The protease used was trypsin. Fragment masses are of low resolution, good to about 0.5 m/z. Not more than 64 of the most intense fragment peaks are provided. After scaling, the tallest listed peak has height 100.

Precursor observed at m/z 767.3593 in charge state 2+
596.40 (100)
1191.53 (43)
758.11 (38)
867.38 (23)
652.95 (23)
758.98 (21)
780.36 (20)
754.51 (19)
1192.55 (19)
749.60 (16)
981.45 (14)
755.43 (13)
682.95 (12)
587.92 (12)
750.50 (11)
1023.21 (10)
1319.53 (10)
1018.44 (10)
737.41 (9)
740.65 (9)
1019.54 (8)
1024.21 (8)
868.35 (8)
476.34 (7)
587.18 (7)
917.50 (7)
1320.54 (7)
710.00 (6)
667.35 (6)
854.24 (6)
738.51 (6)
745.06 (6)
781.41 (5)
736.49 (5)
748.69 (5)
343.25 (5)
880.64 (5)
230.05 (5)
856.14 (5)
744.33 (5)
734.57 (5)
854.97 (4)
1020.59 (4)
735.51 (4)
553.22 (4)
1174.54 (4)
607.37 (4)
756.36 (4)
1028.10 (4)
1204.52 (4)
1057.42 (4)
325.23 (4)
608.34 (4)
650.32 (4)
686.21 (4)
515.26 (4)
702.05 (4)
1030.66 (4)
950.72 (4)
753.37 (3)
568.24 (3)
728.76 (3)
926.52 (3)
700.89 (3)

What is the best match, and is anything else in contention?
  DNLPLNSPDYETR (0.99)

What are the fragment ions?
y4+ = 568.24, y6+ = 780.36, y7+ = 867.38, y8+ = 981.45, y10+ = 1191.53, y10++ = 596.40, y11++ = 652.95, y12++ = 710.00, b2+ = 230.05, b3+ = 343.25, b5+ = 553.22, b6+ = 667.35, b7+ = 754.51, y10-NH3+ = 1174.54, b3-H2O+ = 325.23, b6-NH3+ = 650.32, b7-H2O+ = 736.49, b7-NH3+ = 737.41, precursor-H2O++ = 758.11, b7-NH3+ M+1 = 738.51, y6+ M+1 = 781.41, y7+ M+1 = 868.35, y10+ M+1 = 1192.55

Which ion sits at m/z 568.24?
The peak at m/z 568.24 is the ion y4+, which here means the last 4 residues (YETR), charge 1+.

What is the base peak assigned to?
Assignment for m/z 596.40: y10++, i.e. the last 10 residues (PLNSPDYETR), charge 2+.